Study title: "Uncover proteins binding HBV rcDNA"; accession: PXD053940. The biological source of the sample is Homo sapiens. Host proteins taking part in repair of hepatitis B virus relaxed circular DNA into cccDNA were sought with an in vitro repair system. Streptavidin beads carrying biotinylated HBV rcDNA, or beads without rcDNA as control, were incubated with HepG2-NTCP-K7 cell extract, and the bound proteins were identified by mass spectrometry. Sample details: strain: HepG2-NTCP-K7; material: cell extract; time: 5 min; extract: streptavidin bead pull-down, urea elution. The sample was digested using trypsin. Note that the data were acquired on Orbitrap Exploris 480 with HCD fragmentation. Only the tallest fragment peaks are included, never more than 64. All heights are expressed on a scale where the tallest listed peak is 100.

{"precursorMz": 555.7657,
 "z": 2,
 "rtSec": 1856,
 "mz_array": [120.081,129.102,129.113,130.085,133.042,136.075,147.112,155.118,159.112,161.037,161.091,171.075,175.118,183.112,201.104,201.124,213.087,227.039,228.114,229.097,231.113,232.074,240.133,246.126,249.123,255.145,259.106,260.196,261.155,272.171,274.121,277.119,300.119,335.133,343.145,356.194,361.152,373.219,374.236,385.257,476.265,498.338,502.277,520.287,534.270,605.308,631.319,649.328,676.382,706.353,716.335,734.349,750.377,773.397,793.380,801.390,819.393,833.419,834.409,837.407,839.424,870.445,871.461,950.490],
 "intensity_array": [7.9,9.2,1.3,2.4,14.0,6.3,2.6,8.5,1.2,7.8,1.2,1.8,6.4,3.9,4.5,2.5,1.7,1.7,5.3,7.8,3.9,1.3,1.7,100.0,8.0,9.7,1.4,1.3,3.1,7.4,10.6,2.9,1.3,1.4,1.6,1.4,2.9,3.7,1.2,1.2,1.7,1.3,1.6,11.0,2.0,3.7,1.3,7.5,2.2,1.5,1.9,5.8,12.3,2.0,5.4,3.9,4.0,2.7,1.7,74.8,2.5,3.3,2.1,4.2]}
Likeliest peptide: C(+57.02)ISTEFTPR (0.99)
Molecular formula: C47H75N13O16S
Calculated monoisotopic mass: 1109.5175 Da
Intensity explained: 72%
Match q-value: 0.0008
Termini: one end was not made by the enzyme
Order not fixed by the main ion series: none
Assignments: 246.126 a2; 837.407 y7; 133.042 a1; 750.377 y6; 520.287 y4; 274.121 b2; 255.145 y2-NH3; 249.123 int FT; 120.081 immonium F; 649.328 y5; 272.171 y2; 175.118 y1; 950.490 y8; 819.393 y7-H2O; 231.113 int FT-H2O; 183.112 int IS-H2O; 373.219 y3; 277.119 int EF; 361.152 b3; 201.124 int IS; 343.145 b3-H2O; 502.277 y4-H2O; 356.194 y3-NH3; 259.106 int EF-H2O; 129.113 immonium R; 631.319 y5-H2O